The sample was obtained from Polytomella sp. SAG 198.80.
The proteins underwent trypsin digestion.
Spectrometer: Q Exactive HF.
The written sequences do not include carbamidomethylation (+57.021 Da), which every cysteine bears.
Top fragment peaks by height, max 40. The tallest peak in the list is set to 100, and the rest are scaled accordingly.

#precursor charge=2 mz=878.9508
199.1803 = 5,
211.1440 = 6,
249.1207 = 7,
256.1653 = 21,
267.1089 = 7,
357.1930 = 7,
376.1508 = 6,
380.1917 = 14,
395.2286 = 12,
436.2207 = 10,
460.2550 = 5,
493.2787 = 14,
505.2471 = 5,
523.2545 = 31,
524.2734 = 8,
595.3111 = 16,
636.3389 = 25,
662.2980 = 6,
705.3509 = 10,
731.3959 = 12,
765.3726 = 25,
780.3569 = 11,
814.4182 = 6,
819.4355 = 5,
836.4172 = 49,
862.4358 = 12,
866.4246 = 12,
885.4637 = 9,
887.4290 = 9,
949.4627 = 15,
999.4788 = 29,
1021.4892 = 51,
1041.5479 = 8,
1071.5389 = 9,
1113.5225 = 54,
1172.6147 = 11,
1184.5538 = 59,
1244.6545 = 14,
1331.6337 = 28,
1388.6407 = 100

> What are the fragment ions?
256.1653 b3; 436.2207 y4; 505.2471 y5-H2O; 523.2545 y5; 636.3389 y6; 765.3726 y7; 836.4172 y8; 999.4788 y9; 1113.5225 y10; 1184.5538 y11; 1331.6337 y12; 1388.6407 y13

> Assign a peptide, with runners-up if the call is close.
AALLGFANYAELSMASK
Estimated confidence: high
Lower-ranked matches: none close

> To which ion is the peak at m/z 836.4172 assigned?
You are looking at y8 at m/z 836.4172, which corresponds to the last 8 residues (AELSMASK), charge 1+.

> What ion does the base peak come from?
That's y13 at m/z 1388.6407, in other words the last 13 residues (GFANYAELSMASK), charge 1+.

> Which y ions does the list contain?
y4, y5, y6, y7, y8, y9, y10, y11, y12 and y13.